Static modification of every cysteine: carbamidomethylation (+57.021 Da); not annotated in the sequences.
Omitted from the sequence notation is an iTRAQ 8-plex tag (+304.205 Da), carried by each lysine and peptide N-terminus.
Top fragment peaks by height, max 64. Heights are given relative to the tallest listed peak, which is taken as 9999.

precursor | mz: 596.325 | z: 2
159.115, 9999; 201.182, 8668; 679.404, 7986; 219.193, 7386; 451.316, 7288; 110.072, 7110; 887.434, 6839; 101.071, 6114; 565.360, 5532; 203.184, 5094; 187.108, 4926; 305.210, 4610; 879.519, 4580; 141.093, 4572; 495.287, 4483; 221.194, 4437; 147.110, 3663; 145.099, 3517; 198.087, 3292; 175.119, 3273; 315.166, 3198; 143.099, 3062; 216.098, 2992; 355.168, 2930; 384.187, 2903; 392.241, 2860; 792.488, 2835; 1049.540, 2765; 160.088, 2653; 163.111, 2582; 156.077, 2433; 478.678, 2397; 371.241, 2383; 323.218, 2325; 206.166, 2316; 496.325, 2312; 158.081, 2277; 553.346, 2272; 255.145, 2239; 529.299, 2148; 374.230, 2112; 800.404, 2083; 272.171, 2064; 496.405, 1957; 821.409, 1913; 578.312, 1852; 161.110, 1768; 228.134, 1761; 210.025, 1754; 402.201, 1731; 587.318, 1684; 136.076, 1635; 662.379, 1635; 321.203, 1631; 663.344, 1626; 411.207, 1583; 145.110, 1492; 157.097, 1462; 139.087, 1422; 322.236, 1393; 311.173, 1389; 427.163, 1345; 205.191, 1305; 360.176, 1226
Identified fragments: 175.119 [y1], 272.171 [y2], 371.241 [y3], 663.344 [y5], 800.404 [y6], 392.241 [b1], 529.299 [b2], 821.409 [b4], 411.207 [b4²⁺], 255.145 [y2-NH3], 402.201 [b4-H2O²⁺], 587.318 [parent-H2O²⁺], 110.072 [imm(H)], 136.076 [imm(Y)], 305.210 [tag ion]
Peptide call: SHYEVPR (confidence 95%)
Chemical formula: C46[13C]7H82N15[15N]O15; Bonds covered: 5 of 6; Source protein: AP-3 complex subunit delta domain-containing protein (C7M84_023627, A0A3R7Q121); Precursor neutral mass: 1190.635 Da; Residues whose order the peaks leave open: Y3-E4

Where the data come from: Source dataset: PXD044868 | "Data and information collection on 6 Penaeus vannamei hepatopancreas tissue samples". The specimen is from Penaeus vannamei. Experimental condition: material: hepatopancreas; treatment: white spot syndrome virus infection; time: 12 h post infection. The proteins had been digested by trypsin. Note that the instrument was Q Exactive HF.